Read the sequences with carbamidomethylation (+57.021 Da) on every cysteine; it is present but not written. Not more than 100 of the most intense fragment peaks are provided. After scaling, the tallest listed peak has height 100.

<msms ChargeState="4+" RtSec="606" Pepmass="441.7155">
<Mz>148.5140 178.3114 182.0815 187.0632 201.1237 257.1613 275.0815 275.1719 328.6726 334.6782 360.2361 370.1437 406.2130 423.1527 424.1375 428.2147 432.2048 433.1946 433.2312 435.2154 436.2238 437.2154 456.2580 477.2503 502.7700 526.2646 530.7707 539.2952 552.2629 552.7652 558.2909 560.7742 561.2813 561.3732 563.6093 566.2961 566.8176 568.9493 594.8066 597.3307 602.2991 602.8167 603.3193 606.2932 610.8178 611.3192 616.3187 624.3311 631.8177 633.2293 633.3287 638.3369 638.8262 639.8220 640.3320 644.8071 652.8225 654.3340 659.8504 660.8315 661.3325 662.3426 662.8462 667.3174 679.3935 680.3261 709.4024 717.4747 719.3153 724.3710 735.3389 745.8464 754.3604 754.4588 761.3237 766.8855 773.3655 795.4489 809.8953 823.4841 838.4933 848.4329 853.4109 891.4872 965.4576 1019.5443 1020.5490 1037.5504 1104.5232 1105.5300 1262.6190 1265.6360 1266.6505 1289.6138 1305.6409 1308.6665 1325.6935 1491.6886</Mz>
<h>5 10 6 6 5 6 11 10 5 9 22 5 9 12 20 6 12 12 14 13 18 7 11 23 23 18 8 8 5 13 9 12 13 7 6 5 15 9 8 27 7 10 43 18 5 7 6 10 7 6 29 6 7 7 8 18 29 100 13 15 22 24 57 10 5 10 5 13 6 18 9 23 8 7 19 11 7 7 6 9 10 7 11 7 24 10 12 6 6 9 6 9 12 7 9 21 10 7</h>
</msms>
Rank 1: EKMAEKNRKDAEEW, 0.99
Calculated monoisotopic mass: 1762.8308 Da
Error: +1.2 ppm
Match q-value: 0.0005
Taxon: Homo sapiens
Fragment matches: y10^2+ at 652.8225, z5 at 633.2293, z6 at 761.3237, z10^2+ at 644.8071, z11^2+ at 680.3261, z12^2+ at 745.8464, z13^2+ at 809.8953, c2 at 275.1719, c3 at 406.2130, c4 at 477.2503, c5 at 606.2932, c7 at 848.4329, c8^2+ at 502.7700, c9^2+ at 566.8176, c10^2+ at 624.3311, c11^2+ at 659.8504, c12^2+ at 724.3710, c13^3+ at 526.2646, z10+1 at 1289.6138, z12+1 at 1491.6886, precursor-18^4+ at 437.2154

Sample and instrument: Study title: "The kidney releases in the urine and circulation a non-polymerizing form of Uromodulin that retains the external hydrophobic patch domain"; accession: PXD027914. Species sampled: Homo sapiens. Conditions of this sample: method: Orbitrap Fusion Lumos, chymotrypsin digest, EThcD. Proteins were proteolysed with chymotrypsin. The fragments were produced by EThcD.